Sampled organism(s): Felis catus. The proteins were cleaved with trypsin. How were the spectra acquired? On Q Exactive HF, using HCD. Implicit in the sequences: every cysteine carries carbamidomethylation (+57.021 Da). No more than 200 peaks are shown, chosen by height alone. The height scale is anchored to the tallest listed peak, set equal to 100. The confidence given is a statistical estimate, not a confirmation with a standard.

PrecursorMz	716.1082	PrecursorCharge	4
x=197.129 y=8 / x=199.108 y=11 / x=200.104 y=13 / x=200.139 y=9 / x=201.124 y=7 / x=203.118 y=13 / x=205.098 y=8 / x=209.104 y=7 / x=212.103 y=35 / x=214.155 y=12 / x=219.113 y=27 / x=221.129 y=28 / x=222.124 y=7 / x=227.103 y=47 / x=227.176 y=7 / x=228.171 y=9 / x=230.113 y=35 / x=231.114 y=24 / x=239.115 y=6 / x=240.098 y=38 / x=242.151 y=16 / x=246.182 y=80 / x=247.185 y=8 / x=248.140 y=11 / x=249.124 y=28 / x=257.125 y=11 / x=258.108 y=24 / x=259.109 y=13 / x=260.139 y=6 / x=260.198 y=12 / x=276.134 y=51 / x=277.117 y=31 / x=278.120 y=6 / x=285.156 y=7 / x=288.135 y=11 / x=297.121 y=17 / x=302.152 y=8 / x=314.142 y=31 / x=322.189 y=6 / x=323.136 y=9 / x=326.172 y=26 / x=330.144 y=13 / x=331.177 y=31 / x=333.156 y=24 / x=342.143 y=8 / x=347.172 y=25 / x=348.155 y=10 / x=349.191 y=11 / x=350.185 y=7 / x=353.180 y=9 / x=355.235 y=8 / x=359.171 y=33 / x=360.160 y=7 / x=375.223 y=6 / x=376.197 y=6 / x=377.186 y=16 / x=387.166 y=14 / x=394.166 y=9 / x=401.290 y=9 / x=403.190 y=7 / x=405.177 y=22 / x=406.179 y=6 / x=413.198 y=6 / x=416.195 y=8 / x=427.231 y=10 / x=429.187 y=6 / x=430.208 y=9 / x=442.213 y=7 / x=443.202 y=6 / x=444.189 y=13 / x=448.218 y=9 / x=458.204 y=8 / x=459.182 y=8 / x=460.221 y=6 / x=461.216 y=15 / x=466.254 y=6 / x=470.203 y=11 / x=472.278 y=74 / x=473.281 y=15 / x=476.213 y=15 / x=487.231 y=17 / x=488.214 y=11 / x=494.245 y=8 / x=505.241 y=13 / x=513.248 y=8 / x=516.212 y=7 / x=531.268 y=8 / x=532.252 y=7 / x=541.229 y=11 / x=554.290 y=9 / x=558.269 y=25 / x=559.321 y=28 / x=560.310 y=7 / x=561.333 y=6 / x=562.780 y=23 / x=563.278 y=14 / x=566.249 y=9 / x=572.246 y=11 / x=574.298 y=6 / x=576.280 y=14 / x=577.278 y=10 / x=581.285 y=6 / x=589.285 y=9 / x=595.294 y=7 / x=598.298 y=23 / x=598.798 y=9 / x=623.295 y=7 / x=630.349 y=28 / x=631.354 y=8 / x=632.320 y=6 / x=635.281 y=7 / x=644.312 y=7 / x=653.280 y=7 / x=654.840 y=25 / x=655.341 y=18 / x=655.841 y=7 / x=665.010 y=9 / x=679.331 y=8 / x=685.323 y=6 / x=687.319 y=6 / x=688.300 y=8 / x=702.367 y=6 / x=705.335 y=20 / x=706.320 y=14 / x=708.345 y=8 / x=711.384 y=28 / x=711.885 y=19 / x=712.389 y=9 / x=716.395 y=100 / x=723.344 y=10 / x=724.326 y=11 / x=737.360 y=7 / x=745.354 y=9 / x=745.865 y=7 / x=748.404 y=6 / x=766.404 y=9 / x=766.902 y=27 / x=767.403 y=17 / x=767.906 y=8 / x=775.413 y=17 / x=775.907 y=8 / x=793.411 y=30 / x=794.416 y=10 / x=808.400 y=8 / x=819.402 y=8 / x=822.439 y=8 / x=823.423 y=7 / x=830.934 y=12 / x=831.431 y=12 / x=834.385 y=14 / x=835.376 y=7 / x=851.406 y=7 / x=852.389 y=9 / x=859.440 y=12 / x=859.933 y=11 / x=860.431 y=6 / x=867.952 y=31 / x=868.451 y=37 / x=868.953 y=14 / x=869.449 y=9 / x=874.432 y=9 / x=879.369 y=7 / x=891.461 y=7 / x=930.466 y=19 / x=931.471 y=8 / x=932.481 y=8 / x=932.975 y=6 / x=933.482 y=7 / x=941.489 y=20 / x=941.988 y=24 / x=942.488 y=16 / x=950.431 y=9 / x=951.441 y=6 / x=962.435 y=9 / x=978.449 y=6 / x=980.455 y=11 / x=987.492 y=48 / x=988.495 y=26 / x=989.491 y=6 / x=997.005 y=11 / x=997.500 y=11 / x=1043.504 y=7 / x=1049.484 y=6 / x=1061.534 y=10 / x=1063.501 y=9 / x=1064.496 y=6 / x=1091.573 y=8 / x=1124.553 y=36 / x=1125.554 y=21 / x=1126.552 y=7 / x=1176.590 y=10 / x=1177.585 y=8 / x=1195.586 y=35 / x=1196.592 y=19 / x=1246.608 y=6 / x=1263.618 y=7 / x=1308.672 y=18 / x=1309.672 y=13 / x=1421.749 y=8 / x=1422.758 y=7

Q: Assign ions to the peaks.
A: 246.182 y2, 375.223 y3, 472.278 y4, 630.349 y6, 793.411 y7, 930.466 y8, 987.492 y9, 494.245 y9^2+, 1124.553 y10, 562.780 y10^2+, 1195.586 y11, 598.298 y11^2+, 1308.672 y12, 654.840 y12^2+, 1421.749 y13, 711.384 y13^2+, 775.413 y14^2+, 867.952 y16^2+, 941.489 y17^2+, 230.113 b3, 377.186 b4, 505.241 b5, 576.280 b6, 723.344 b7, 852.389 b8, 980.455 b9, 228.171 y2-H2O, 589.285 y11-H2O^2+, 702.367 y13-H2O^2+, 766.404 y14-H2O^2+, 766.902 y14-NH3^2+, 830.934 y15-NH3^2+, 859.440 y16-NH3^2+, 997.005 y18-NH3^2+, 1061.534 y19-NH3^2+, 212.103 b3-H2O, 359.171 b4-H2O, 487.231 b5-H2O, 488.214 b5-NH3, 558.269 b6-H2O, 705.335 b7-H2O, 706.320 b7-NH3, 834.385 b8-H2O, 962.435 b9-H2O, 349.191 a4, 199.108 internal-PE-CO, 200.104 internal-QA, 205.098 internal-FG, 209.104 internal-AH, 214.155 internal-QL-CO, 219.113 internal-AF, 221.129 internal-TF-CO, 227.103 internal-PE, 227.176 internal-LL, 231.114 internal-TF-H2O, 240.098 internal-EQ-H2O, 242.151 internal-QL, 248.140 internal-FQ-CO, 249.124 internal-TF, 257.125 internal-QQ, 258.108 internal-EQ, 259.109 internal-FE-H2O, 276.134 internal-FQ, 277.117 internal-FE, 322.189 internal-LAH, 326.172 internal-PEV, 330.144 internal-AFE-H2O, 333.156 internal-QFG, 347.172 internal-FQA, 348.155 internal-AFE, 355.235 internal-QLL, 387.166 internal-FEQ-H2O, 405.177 internal-FEQ, 427.231 internal-GQQL, 429.187 internal-GHYA, 448.218 internal-TFQA, 461.216 internal-QFGQ, 476.213 internal-QAFE, 247.185 y2 13C, 278.120 internal-FE 13C, 406.179 internal-FEQ 13C, 473.281 y4 13C, 563.278 y10^2+ 13C, 577.278 b6 13C, 598.798 y11^2+ 13C, 631.354 y6 13C, 655.341 y12^2+ 13C, 655.841 y12^2+ 13C2, 711.885 y13^2+ 13C, 712.389 y13^2+ 13C2, 767.403 y14-NH3^2+ 13C, 767.906 y14-NH3^2+ 13C2, 794.416 y7 13C, 831.431 y15-NH3^2+ 13C, 868.451 y16^2+ 13C, 868.953 y16^2+ 13C2, 869.449 y16^2+ 13C3, 931.471 y8 13C, 932.481 y8 13C2, 933.482 y8 13C3, 941.988 y17^2+ 13C, 942.488 y17^2+ 13C2, 988.495 y9 13C, 989.491 y9 13C2, 997.500 y18-NH3^2+ 13C, 1125.554 y10 13C, 1126.552 y10 13C2, 1196.592 y11 13C, 1309.672 y12 13C, 1422.758 y13 13C

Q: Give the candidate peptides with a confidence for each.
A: AGTFQAFEQFGQQLLAHGHYASPEVK
Chance of being right: 99%

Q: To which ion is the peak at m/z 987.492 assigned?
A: That's y9 at m/z 987.492, in other words the last 9 residues (GHYASPEVK), charge 1+.

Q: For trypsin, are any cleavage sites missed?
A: No missed cleavages.

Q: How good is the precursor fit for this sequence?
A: +3.6 ppm, based on a calculated m/z of 716.1056.

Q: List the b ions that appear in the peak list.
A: b3, b4, b5, b6, b7, b8 and b9.